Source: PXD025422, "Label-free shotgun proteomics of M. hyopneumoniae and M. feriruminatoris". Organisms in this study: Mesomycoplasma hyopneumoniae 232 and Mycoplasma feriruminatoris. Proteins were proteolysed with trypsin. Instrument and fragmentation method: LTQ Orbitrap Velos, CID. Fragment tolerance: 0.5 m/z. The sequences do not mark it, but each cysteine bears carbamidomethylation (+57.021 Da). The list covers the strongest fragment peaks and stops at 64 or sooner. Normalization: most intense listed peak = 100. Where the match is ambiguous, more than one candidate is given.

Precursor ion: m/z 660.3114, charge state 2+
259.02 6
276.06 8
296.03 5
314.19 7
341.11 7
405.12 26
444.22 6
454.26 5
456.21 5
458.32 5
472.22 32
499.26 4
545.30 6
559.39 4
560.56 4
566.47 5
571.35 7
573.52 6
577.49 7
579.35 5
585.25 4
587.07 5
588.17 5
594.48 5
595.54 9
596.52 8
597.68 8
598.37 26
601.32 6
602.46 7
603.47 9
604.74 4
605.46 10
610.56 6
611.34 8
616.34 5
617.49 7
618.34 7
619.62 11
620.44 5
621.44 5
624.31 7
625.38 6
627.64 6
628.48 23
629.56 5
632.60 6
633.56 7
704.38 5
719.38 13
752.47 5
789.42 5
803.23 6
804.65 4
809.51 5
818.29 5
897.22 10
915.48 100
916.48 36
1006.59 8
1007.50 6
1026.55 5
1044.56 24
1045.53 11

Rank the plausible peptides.
M(ox)QEPVNEELSK
Chance of being right: 0.99
Alternatives: none

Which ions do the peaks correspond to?
| m/z | ion |
|---|---|
| 259.02 | b2-NH3 |
| 276.06 | b2 |
| 405.12 | b3 |
| 601.32 | b5 |
| 605.46 | y5 |
| 719.38 | y6 |
| 915.48 | y8 |
| 916.48 | y8 iso1 |
| 1026.55 | y9-H2O |
| 1044.56 | y9 |
| 1045.53 | y9 iso1 |

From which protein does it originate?
Thioredoxin domain-containing protein (mhp009, Q602E1, Mesomycoplasma hyopneumoniae), residues 596 to 606.

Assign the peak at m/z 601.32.
The ion b5 gives the peak at m/z 601.32; it corresponds to the first 5 residues (MQEPV), charge 1+.

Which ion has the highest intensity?
m/z 915.48 represents y8, namely the last 8 residues (PVNEELSK), charge 1+.